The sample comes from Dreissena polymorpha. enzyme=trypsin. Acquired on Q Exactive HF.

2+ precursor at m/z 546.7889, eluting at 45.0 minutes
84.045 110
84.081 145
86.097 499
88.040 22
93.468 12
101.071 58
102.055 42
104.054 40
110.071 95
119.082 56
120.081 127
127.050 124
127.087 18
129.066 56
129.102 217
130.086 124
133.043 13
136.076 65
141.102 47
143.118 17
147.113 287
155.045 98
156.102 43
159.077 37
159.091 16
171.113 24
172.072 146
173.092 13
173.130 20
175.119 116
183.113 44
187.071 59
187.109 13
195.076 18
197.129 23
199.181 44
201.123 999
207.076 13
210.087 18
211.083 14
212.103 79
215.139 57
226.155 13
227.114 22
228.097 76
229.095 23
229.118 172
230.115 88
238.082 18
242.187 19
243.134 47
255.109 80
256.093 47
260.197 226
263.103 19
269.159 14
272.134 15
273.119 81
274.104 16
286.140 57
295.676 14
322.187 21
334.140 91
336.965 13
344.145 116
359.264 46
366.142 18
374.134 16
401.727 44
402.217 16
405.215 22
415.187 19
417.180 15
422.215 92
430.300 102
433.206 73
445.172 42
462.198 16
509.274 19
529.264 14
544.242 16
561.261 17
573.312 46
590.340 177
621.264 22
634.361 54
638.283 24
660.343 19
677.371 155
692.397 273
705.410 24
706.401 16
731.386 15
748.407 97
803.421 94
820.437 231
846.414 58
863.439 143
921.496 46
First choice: GNTQFDAVIK
Chance of being right: 99%
Other candidates: none close
Modified residues: none; Theoretical neutral mass: 1091.5611 Da; Precursor error: +1.9 ppm; Backbone bonds with an ion: 7 of 9; Source protein: Uncharacterized protein (DPMN_031324, A0A9D4RH80); Order not fixed by the main ion series: G1-N2, F5-D6
What each peak is:
mz,ion
84.045,immonium Q-NH3
84.081,immonium K-NH3
86.097,immonium L/I
88.040,immonium D
101.071,immonium Q
120.081,immonium F
129.102,y1-H2O
130.086,y1-NH3
147.113,y1
155.045,b2-NH3
172.072,b2
242.187,y2-H2O
255.109,b3-H2O
256.093,b3-NH3
260.197,y2
273.119,b3
286.140,int DAV
334.140,int FDA
359.264,y3
401.727,y7-H2O^2+
402.217,y7-NH3^2+
430.300,y4
433.206,int FDAV
462.198,int QFDA
509.274,y9-H2O^2+
692.397,y6
803.421,y7-NH3
921.496,y8